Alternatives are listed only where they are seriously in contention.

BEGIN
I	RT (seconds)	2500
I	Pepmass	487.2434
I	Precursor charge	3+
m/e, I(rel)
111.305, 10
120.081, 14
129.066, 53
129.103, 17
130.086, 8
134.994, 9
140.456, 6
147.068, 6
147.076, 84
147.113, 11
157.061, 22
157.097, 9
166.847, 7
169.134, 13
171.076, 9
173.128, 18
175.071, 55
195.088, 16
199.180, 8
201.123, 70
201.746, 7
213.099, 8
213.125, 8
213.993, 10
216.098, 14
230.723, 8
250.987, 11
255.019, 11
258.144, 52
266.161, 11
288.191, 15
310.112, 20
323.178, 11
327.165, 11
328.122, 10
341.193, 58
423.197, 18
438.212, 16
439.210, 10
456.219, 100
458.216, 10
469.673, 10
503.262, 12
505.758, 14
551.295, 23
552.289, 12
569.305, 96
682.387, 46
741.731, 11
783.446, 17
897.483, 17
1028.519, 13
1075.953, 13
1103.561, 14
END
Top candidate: SSSGLMNTLLN[+0.9840]GHK
Conf.: very strong
Next best: nothing close
Modifications: deamidation on N11
Chemical formula: C60H102N18O22S
Theoretical neutral mass: 1458.7137 Da
Mass error: -3.6 ppm
Explained intensity: 59%
Peaks accounted for:
mz,ion
147.11,y1
341.19,y3
456.22,y4
569.31,y5
682.39,y6
897.48,y8
1028.52,y9
175.07,b2
129.10,y1-H2O
130.09,y1-NH3
266.16,y2-H2O
438.21,y4-H2O
505.76,y9-H2O++
157.06,b2-H2O
147.08,a2
195.09,internal GH
216.10,internal NT
258.14,internal SGL
310.11,internal N[+0.9840]GH
423.20,internal LN[+0.9840]GH

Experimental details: This one is from Homo sapiens. Fragmented by HCD.